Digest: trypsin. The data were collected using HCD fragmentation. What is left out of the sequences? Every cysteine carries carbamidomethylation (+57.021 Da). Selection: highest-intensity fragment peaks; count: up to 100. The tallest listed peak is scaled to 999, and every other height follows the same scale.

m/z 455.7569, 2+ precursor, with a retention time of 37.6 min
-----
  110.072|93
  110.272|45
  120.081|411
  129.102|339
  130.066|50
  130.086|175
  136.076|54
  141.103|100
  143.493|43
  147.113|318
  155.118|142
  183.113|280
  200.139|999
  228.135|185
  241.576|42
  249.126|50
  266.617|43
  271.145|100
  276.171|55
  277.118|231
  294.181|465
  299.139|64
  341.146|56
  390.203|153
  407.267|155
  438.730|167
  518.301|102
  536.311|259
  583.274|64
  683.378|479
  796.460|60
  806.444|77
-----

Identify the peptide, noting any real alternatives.
NLFEIFK
Certainty: 0.99
Alternative assignments: -

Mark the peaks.
a2	200.139
y5	683.378
y2	294.181
Imm-F	120.081
y1-H2O	129.102
y1	147.113
y4	536.311
int FE	277.118
b2	228.135
y1-NH3	130.086
y3	407.267
int LFE	390.203
y4-H2O	518.301
y6	796.460
y2-H2O	276.171
int FE-CO	249.126

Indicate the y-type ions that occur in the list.
y1, y2, y3, y4, y5 and y6.

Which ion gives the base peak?
The peak at m/z 200.139 belongs to a2, i.e. the first 2 residues (NL), charge 1+, minus CO.

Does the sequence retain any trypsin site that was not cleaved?
No missed sites.